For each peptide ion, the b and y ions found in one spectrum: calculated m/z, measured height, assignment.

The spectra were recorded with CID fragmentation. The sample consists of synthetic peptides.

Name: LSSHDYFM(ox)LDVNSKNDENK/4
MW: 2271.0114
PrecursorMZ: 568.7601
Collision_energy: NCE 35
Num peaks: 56
201.12 1 b2
213.11 1 b4(2+)
253.12 1 y4(2+)
261.16 5 y2
278.80 1 y7(3+)
288.16 1 b3
310.14 1 y5(2+)
352.16 2 b6(2+)
374.19 1 y6(2+)
388.18 1 y10(3+)
390.20 3 y3
417.70 2 y7(2+)
425.69 12 b7(2+)
425.88 12 y11(3+)
474.72 17 y8(2+)
474.89 17 y12(3+)
499.21 23 b8(2+)
505.23 2 y4
523.91 10 y13(3+)
524.26 34 y9(2+)
540.24 11 b5
551.92 7 b14(3+)
555.75 11 b9(2+)
578.27 2 y14(3+)
581.77 31 y10(2+)
613.26 6 b10(2+)
619.27 6 y5
628.28 4 b16(3+)
638.31 100 y11(2+)
662.30 4 y16(3+)
662.80 12 b11(2+)
671.29 8 b17(3+)
703.30 9 b6
709.31 4 b18(3+)
711.83 55 y12(2+)
719.82 3 b12(2+)
747.36 2 y6
763.34 1 b13(2+)
785.36 7 y13(2+)
827.38 1 b14(2+)
834.40 2 y7
850.37 10 b7
866.90 1 y14(2+)
884.40 4 b15(2+)
924.41 4 y15(2+)
941.92 1 b16(2+)
948.44 1 y8
997.41 4 b8
1006.44 1 b17(2+)
1036.45 1 y17(2+)
1047.51 1 y9
1063.46 1 b18(2+)
1110.49 1 b9
1162.53 1 y10
1225.52 1 b10
1275.62 1 y11

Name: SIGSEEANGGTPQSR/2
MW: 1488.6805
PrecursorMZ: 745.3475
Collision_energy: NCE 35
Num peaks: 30
258.14 1 b3
262.15 4 y2
345.18 1 b4
390.21 1 y3
444.22 1 y9(2+)
474.22 3 b5
487.26 100 y4
508.74 1 y10(2+)
573.26 1 y11(2+)
588.31 16 y5
603.26 3 b6
616.78 2 y12(2+)
645.29 38 y13(2+)
645.33 38 y6
674.30 5 b7
701.83 1 y14(2+)
702.35 32 y7
788.34 5 b8
816.40 27 y8
845.36 3 b9
887.43 22 y9
902.39 4 b10
1003.43 23 b11
1016.48 15 y10
1100.49 1 b12
1145.52 6 y11
1228.54 4 b13
1232.55 1 y12
1289.57 7 y13
1315.58 2 b14

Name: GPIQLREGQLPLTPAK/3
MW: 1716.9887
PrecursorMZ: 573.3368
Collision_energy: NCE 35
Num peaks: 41
155.08 1 b2
218.15 1 y2
265.17 1 y5(2+)
268.17 4 b3
313.70 23 y6(2+)
315.20 7 y3
333.21 1 b6(2+)
370.24 4 y7(2+)
396.22 4 b4
397.73 2 b7(2+)
416.25 4 y4
426.24 3 b8(2+)
434.27 2 y8(2+)
462.78 1 y9(2+)
509.31 4 b5
527.30 1 y10(2+)
529.33 6 y5
546.81 76 b10(2+)
595.34 2 b11(2+)
605.35 23 y11(2+)
626.39 100 y6
651.88 2 b12(2+)
661.89 22 y12(2+)
665.41 5 b6
702.40 4 b13(2+)
725.92 70 y13(2+)
739.47 13 y7
750.93 1 b14(2+)
782.46 32 y14(2+)
786.45 4 b15(2+)
794.45 2 b7
851.47 2 b8
867.53 2 y8
924.55 1 y9
979.53 8 b9
1053.59 1 y10
1092.62 10 b10
1189.67 1 b11
1302.75 1 b12
1322.78 1 y12
1403.80 1 b13

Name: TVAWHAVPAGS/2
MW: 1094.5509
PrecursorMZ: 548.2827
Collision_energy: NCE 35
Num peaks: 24
163.07 1 y2
201.12 1 b2
234.11 1 y3
272.16 1 b3
298.15 1 b5(2+)
331.16 77 y4
383.21 1 b7(2+)
430.23 1 y5
431.73 1 b8(2+)
448.22 2 y9(2+)
458.24 1 b4
467.25 2 b9(2+)
495.76 8 b10(2+)
501.27 1 y6
595.30 1 b5
638.33 1 y7
666.34 1 b6
765.40 100 b7
824.40 1 y8
862.46 1 b8
895.44 7 y9
933.49 3 b9
990.52 1 b10
994.51 1 y10

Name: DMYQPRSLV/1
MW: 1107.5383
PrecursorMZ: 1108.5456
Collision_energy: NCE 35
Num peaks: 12
318.20 1 y3
410.14 1 b3
474.30 1 y4
538.20 1 b4
571.36 7 y5
635.25 1 b5
699.41 1 y6
791.35 6 b6
862.48 3 y7
878.38 4 b7
991.47 5 b8
993.52 100 y8

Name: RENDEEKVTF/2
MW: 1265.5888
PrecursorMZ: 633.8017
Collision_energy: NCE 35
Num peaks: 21
267.13 16 y2
286.15 1 b2
312.17 1 y5(2+)
366.20 2 y3
387.16 1 b6(2+)
400.19 3 b3
451.20 4 b7(2+)
494.30 7 y4
500.74 100 b8(2+)
515.22 42 b4
551.26 67 b9(2+)
623.34 6 y5
644.26 22 b5
752.38 14 y6
773.31 47 b6
867.41 1 y7
901.40 64 b7
981.45 1 y8
1000.47 24 b8
1101.52 1 b9
1110.49 1 y9

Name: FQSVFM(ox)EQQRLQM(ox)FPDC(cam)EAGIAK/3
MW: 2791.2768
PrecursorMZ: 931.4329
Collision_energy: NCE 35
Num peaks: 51
276.13 3 b2
331.23 1 y3
363.17 1 b3
374.69 1 y7(2+)
388.26 1 y4
432.20 1 y8(2+)
459.29 2 y5
462.23 1 b4
480.73 2 y9(2+)
554.26 2 y10(2+)
588.34 1 y6
609.30 1 b5
627.78 2 y11(2+)
649.30 2 b10(2+)
691.81 4 y12(2+)
705.85 6 b11(2+)
748.35 8 y13(2+)
748.37 8 y7
756.34 2 b6
769.87 9 b12(2+)
826.40 9 y14(2+)
843.39 12 b13(2+)
863.39 3 y8
885.38 6 b7
890.43 10 y15(2+)
916.93 17 b14(2+)
954.46 4 y16(2+)
960.45 32 y9
965.45 1 b15(2+)
1013.44 1 b8
1018.98 11 y17(2+)
1092.50 16 y18(2+)
1102.98 1 b17(2+)
1107.51 14 y10
1141.50 3 b9
1166.03 53 y19(2+)
1203.02 3 b19(2+)
1215.57 19 y20(2+)
1231.53 2 b20(2+)
1254.55 9 y11
1259.08 100 y21(2+)
1288.07 12 b21(2+)
1297.60 1 b10
1323.11 1 y22(2+)
1323.59 3 b22(2+)
1382.61 3 y12
1410.68 4 b11
1495.69 2 y13
1538.74 1 b12
1685.78 1 b13
1832.85 1 b14

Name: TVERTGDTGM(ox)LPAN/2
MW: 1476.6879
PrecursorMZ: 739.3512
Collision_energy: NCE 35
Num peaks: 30
301.15 38 y3
330.17 1 b3
380.19 1 b7(2+)
414.23 9 y4
459.22 1 b9(2+)
486.27 6 b4
532.74 2 b10(2+)
561.27 1 y5
574.77 1 y11(2+)
587.31 4 b5
589.28 5 b11(2+)
618.29 6 y6
637.81 8 b12(2+)
639.29 9 y12(2+)
644.34 3 b6
673.32 50 b13(2+)
719.34 7 y7
759.36 13 b7
834.37 2 y8
860.41 10 b8
891.39 2 y9
917.43 3 b9
992.44 5 y10
1064.47 18 b10
1148.54 3 y11
1177.55 100 b11
1274.60 1 b12
1277.58 3 y12
1345.64 1 b13
1376.65 1 y13